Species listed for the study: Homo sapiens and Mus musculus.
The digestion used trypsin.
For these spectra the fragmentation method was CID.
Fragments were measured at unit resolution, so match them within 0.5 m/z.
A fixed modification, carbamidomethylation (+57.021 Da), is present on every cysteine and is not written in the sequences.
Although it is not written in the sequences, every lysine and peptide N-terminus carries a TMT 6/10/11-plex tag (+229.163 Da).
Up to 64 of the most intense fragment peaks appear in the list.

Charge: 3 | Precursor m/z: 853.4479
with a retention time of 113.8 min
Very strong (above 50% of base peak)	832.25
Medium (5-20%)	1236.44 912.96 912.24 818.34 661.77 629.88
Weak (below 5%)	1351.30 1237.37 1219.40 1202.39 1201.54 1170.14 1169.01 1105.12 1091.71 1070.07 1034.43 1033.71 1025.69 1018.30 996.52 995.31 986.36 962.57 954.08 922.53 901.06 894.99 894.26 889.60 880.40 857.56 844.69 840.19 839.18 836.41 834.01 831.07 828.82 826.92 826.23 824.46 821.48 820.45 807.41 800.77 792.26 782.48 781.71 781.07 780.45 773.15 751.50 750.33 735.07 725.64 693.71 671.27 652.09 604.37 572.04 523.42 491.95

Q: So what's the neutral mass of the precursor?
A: Evaluating 3 × (m/z − 1.00728) gives 2557.322 Da.

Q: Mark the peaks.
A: 661.77 (b7 2+); 1236.44 (y8); 912.24 (y11 2+); 735.07 (b4); 995.31 (y6); 652.09 (y3); 894.26 (y5); 1237.37 (y8 iso1); 491.95 (b2); 1018.30 (b13 2+)

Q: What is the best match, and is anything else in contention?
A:
1) M(ox)DQDKDDQITLEEFK (prob. 99%)

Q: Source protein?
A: Hippocalcin-like protein 4 (HPCAL4, Q9UM19, Homo sapiens), residues 158 to 172; number of other genes with the same peptide: 1.

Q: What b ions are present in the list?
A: b2, b4, b7 and b13.

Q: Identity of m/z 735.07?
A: The peak at m/z 735.07 is b4: the first 4 residues (MDQD), charge 1+.

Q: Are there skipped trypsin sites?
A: 1 altogether: after K5.